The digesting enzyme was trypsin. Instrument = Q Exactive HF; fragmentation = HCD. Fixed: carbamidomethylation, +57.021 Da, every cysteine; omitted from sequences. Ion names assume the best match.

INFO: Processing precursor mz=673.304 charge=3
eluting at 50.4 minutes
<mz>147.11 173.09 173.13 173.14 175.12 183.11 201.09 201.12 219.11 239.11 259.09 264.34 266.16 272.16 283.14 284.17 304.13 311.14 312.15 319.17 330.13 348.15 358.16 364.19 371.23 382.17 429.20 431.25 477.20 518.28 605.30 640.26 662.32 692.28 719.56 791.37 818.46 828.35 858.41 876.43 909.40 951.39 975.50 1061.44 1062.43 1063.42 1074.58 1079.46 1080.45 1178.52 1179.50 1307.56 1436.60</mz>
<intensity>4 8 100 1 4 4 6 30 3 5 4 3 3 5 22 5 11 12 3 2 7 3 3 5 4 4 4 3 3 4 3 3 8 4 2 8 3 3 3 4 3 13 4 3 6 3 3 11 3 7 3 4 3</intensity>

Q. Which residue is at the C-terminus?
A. Lysine (K).

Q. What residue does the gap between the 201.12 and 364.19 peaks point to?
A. gap=163.07; residue=tyrosine (Y); residue mass=163.06

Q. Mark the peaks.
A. 147.11 y1, 284.17 y2, 431.25 y3, 518.28 y4, 605.30 y5, 662.32 y6, 791.37 y7, 951.39 y8, 1079.46 y9, 1178.52 y10, 1307.56 y11, 1436.60 y12, 909.40 y15++, 201.12 b2, 364.19 b3, 266.16 y2-H2O, 1061.44 y9-H2O, 1062.43 y9-NH3, 183.11 b2-H2O, 173.13 a2, 173.09 AE-CO internal, 201.09 AE internal, 219.11 FA internal, 259.09 EE internal, 283.14 YF-CO internal, 311.14 YF internal, 330.13 AEE internal, 348.15 FAE internal, 358.16 EEV internal, 382.17 YFA internal, 429.20 AEEV internal, 477.20 FAEE internal

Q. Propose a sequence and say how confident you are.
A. TVYFAEEVQCEGSSFHK, 99%

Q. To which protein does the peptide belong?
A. Cysteine and glycine-rich protein 1 (CSRP1, Q3MHY1), residues 16 to 32.